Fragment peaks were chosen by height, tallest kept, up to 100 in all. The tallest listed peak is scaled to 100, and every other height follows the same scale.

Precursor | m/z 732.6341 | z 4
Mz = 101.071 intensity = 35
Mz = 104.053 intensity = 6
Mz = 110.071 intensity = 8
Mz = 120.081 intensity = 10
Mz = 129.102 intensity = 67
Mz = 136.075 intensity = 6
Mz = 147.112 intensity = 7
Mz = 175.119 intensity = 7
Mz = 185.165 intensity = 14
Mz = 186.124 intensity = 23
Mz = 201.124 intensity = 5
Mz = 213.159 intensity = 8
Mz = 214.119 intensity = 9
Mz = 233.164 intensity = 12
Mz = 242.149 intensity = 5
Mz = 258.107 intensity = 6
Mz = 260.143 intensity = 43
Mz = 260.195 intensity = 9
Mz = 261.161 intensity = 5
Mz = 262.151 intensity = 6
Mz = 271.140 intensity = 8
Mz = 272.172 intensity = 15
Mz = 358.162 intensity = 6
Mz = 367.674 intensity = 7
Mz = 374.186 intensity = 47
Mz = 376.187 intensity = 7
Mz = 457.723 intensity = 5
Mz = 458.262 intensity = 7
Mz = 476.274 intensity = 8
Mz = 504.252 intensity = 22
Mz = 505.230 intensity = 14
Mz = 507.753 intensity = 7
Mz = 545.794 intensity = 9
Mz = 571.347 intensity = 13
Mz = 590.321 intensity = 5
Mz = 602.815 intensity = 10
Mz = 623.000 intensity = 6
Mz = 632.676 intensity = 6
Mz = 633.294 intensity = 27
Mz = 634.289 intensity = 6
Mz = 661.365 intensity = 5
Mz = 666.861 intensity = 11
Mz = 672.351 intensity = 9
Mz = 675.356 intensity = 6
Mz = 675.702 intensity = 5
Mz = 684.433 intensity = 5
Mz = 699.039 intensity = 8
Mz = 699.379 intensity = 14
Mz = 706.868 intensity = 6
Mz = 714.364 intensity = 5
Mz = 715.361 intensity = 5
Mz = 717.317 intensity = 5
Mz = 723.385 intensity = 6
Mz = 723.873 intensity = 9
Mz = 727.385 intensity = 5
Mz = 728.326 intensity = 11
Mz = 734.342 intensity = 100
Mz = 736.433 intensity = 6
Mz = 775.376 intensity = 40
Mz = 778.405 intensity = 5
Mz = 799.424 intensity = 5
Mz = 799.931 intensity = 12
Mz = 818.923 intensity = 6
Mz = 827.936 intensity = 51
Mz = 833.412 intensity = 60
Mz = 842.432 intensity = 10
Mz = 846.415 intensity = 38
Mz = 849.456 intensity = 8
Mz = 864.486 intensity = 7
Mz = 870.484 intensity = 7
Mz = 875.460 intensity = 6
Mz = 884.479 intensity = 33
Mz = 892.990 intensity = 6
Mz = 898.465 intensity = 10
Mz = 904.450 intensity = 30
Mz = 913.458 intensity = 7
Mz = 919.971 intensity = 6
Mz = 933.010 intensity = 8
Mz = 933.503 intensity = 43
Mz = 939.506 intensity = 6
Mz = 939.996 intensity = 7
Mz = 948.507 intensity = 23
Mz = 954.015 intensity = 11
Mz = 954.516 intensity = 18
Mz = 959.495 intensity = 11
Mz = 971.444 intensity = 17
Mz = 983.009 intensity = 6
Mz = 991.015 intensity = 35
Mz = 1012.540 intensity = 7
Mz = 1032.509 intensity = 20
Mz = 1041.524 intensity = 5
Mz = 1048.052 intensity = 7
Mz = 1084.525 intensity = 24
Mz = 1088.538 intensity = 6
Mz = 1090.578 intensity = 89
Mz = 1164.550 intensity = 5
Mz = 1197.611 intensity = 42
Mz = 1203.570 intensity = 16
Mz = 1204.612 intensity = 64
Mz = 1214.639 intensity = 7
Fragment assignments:
y1 +R	175.119
y2 +S	262.151
y4 +NQ	504.252
y5 +E	633.294
y6 +T	734.342
y6++	367.674
y7 +V	833.412
y8 +A	904.450
y9 +Q	1032.509
b2 +VI	213.159
b8	971.444
b9 +I	1084.525
b10 +L	1197.611
b12++ +KS	706.868
b14++ +LE	827.936
b15++ +I	884.479
b16++ +Q	948.507
b16+++	632.676
b17++ +Q	1012.540
b17+++	675.356
b18++ +A	1048.052
b18+++	699.039
y6-NH3	717.317
y9-H2O++	507.753
b14-H2O++	818.923
b16-H2O++	939.506
b16-NH3++	939.996
a2	185.165
internal-EDI	358.162
internal-KSLE	458.262
imm(Q)	101.071
b18+++ isotope	699.379
Ranking: {"VIQDRDEDILKSLEIQQAVTENQSR": "secure"}
PTMs: none
Elemental formula: C122H207N37O46
Monoisotopic mass: 2926.4996 Da
Mass error: +2.6 ppm
Matched intensity: 40%
Bond coverage: 15 of 24
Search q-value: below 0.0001
Protein: OmpA/MotB domain protein (Amuc_0682, B2UPY4)
Position in protein: 91-115
Organism: Akkermansia muciniphila
Residues the ladder does not order: V1-I2, Q3-D8, K11-S12, L13-E14, N22-Q23

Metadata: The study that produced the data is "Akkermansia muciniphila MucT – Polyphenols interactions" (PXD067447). Sampled organism(s): Akkermansia muciniphila ATCC BAA-835. The sample: strain: MucT (ATCC BAA-835); material: cells; medium: basal medium; treatment: vehicle control; time: 12 h. Proteins were proteolysed with trypsin. Note that the data were acquired on Orbitrap Exploris 480 with HCD fragmentation.